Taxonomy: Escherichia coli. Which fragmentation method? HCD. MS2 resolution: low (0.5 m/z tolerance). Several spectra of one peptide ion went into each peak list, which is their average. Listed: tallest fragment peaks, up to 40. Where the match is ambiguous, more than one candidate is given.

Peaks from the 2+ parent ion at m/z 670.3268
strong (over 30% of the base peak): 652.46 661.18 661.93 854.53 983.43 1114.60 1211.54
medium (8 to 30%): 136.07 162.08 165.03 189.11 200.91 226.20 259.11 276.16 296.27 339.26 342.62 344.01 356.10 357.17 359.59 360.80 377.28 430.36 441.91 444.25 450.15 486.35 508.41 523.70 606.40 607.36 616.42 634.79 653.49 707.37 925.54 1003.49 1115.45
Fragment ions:
| m/z | ion |
|---|---|
| 1211.54 | y10 |
| 1114.60 | y9 |
| 983.43 | y8 |
| 661.18 | precursor-H2O++ |
| 854.53 | y7 |
| 707.37 | y6 |
| 606.40 | y10++ |
| 339.26 | b3-H2O |
| 1115.45 | y9 M+1 |
| 276.16 | y2 |
| 486.35 | b4 |
| 357.17 | b3 |
| 226.20 | b2 |
| 259.11 | y2-NH3 |
| 377.28 | y3 |
Peptide call: KPMEFGSWTTR
Confidence: 0.99
Modifications: none; Formula: C60H90N16O17S; Explained intensity: 54%; Protein: Uncharacterized Na(+)/H(+) exchanger YjcE (yjcE, P32703); Protein's organism: Escherichia coli; Residues the ladder does not order: G6-W8, T10-R11